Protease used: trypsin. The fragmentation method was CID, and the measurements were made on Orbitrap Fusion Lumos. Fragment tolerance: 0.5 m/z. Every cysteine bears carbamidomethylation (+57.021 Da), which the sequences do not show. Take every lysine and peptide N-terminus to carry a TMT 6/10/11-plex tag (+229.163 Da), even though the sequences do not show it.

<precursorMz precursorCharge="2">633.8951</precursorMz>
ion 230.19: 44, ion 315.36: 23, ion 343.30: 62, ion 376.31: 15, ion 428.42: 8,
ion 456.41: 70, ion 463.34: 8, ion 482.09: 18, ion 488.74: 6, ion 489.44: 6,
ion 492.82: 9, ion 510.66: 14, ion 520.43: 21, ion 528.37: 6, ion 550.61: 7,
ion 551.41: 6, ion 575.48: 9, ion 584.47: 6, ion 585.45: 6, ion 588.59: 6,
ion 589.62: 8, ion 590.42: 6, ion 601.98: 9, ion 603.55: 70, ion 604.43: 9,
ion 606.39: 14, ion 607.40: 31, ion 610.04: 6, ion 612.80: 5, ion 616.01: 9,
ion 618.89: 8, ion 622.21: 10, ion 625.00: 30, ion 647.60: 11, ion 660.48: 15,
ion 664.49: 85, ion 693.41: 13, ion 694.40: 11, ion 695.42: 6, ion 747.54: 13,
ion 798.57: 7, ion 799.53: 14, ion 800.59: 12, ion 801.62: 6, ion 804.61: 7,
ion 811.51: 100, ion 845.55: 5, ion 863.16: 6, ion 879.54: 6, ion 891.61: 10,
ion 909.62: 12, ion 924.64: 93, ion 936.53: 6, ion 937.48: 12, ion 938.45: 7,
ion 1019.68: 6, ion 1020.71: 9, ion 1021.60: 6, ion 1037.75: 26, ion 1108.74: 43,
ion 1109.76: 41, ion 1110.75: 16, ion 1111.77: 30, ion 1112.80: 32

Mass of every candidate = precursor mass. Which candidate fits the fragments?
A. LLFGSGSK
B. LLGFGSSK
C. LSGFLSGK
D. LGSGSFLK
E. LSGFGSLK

The answer is A. Count of matched b and y ions: 14 for A, 11 for B, 6 for C, 5 for D and 5 for E.

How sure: 99%
Ion assignments: 811.51 -> y6, 924.64 -> y7, 664.49 -> y5, 456.41 -> b2, 603.55 -> b3, 343.30 -> b1, 607.40 -> y4, 625.00 -> p-H2O²⁺, 315.36 -> a1, 520.43 -> y3, 660.48 -> b4, 376.31 -> y1, 747.54 -> b5, 891.61 -> b7, 575.48 -> a3, 604.43 -> b3 M+1, 428.42 -> a2, 463.34 -> y2, 804.61 -> b6